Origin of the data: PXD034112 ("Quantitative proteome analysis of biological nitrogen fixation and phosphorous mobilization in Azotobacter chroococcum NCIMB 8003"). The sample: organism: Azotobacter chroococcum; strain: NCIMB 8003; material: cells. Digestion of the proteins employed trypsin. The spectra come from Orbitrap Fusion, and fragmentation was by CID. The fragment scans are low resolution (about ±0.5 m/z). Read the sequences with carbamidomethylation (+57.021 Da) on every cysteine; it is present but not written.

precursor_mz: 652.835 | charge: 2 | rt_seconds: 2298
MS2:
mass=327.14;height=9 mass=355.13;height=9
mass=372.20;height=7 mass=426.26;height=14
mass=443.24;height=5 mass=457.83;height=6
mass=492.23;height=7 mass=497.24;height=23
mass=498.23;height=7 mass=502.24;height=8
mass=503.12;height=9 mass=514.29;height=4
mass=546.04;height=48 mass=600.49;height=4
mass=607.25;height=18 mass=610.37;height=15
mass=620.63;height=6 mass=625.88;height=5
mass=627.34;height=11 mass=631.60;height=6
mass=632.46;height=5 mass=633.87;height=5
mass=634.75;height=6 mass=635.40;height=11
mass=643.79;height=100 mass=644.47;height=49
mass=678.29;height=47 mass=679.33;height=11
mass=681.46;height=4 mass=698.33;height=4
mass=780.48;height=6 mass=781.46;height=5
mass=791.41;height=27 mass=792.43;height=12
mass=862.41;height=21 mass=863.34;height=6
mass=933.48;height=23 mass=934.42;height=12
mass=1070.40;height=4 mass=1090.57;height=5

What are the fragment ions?
y4 (492.23); y5 +D (607.25); y6 +A (678.29); y7 +I (791.41); y8 +A (862.41); y9 +A (933.48); b4 (372.20); b5 +A (443.24); b6 +A (514.29); b7 +I (627.34); b8 +A (698.33); b4-NH3 (355.13); b5-NH3 (426.26); b6-NH3 (497.24); b7-NH3 (610.37); b8-NH3 (681.46); precursor-H2O++ (643.79); b6-NH3 iso1 (498.23); y6 iso1 (679.33); y7 iso1 (792.43); y8 iso1 (863.34); y9 iso1 (934.42)

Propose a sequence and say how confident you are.
1. QSGVAAIADETSR | almost certain